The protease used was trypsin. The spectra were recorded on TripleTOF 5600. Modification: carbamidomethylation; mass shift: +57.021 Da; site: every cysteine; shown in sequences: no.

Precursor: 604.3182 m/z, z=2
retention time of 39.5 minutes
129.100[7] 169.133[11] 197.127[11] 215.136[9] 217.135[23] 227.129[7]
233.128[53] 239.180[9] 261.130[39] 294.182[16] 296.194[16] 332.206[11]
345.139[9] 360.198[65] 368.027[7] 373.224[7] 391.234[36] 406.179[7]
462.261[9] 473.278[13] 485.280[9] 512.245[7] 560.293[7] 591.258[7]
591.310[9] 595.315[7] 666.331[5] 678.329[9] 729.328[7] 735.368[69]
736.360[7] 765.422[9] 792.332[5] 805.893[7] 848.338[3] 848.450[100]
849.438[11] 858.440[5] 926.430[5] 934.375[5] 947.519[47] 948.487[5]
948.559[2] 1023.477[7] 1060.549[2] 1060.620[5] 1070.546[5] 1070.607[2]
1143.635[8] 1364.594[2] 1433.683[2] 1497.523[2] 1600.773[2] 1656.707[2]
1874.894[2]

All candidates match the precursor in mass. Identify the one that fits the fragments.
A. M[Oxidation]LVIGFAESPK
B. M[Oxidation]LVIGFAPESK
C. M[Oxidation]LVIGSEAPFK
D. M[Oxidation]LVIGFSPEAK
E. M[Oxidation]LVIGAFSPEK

Pick C, M[Oxidation]LVIGSEAPFK. Matched fragment ions of the b and y series: 7 for A, 7 for B, 10 for C, 7 for D and 7 for E.

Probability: 0.90
Labelled peaks:
848.450 → y8
735.368 → y7
360.198 → b3
233.128 → a2
947.519 → y9
261.130 → b2
391.234 → y3
294.182 → y2
473.278 → b4
197.127 → b2-CH4SO
332.206 → a3
345.139 → int. GSEA
591.310 → y5
595.315 → p-H2O(2+)
373.224 → y3-H2O
1060.620 → y10